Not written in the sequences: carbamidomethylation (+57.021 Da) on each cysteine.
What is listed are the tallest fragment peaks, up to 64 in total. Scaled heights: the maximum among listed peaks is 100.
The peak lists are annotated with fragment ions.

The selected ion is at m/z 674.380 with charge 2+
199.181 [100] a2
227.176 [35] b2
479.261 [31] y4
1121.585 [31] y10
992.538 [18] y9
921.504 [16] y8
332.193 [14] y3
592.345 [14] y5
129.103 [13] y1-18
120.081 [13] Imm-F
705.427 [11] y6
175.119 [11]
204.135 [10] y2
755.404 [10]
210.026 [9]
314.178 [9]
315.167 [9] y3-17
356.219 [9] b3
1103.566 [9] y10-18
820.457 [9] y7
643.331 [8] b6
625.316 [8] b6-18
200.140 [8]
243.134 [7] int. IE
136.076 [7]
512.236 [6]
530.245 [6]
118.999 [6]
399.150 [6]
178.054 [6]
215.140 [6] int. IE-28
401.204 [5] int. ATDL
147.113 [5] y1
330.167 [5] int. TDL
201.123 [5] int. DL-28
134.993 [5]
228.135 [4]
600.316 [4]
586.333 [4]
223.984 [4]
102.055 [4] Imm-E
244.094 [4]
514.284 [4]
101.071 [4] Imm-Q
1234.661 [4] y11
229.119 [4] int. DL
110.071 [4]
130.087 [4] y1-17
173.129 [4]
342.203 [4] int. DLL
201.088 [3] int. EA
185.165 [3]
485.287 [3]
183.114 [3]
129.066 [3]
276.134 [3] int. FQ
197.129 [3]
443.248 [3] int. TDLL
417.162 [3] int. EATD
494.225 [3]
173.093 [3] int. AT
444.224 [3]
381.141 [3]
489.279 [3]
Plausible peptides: {"IIEATDLLFQGK": "99%"}
Mods: none
Molecular formula: C62H102N14O19
Monoisotopic mass: 1346.7446 Da
Cleavages seen: 11 of 11
Observed mass: 1346.745 Da
Order not fixed by the main ion series: none

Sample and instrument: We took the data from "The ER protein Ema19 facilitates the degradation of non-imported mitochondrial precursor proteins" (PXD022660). The study covers Chlamydomonas reinhardtii and Saccharomyces cerevisiae. The sample: material: cell lysate; medium: full medium with 2% glucose; extract: GFP-Trap co-immunoprecipitation, on-bead tryptic digest. Protease used: trypsin. The instrument used was Q Exactive HF. Where isotope peaks gave a fragment's charge, it was converted to its singly charged m/z.